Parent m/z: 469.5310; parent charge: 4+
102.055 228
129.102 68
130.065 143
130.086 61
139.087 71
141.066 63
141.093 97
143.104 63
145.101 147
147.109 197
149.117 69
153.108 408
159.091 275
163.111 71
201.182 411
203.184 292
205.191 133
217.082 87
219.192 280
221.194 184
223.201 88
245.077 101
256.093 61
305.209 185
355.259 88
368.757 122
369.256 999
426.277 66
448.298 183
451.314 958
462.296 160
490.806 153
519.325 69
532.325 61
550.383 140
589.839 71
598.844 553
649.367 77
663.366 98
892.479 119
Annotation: [(451.314, "y(1) +K(itraq8)"), (550.383, "y(2) +V"), (369.256, "b(1)++ +(itraq8)-K(itraq8)"), (462.296, "b(2)++ +W"), (490.806, "b(3)++ +G"), (598.844, "b(5)++ +TD"), (663.366, "b(6)++ +E"), (532.325, "b(4)-H2O++"), (589.839, "b(5)-H2O++"), (217.082, "TD internal"), (245.077, "DE internal"), (102.055, "Imm-E"), (159.091, "Imm-W"), (305.209, "tag ion")]
Potential peptides: {"(itraq8)-K(itraq8)WGTDEVK(itraq8)": "firm"}
Mods: an iTRAQ 8-plex tag on the N-terminus, an iTRAQ 8-plex tag on K1 and an iTRAQ 8-plex tag on K8
Chemical formula: C64[13C]21H139N20[15N]3O23
Precursor mass error: -4.3 ppm
Precursor neutral mass: 1874.095 Da
Stretches of unproven order: T4-D5

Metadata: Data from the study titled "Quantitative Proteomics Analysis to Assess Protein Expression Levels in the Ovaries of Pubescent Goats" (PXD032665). Taxon: Capra hircus. The sample: strain: Anhui white goat; material: ovary; itraq mix: prepubertal and pubertal ovaries. Protein cleavage by trypsin. What were the spectra measured on? Q Exactive HF.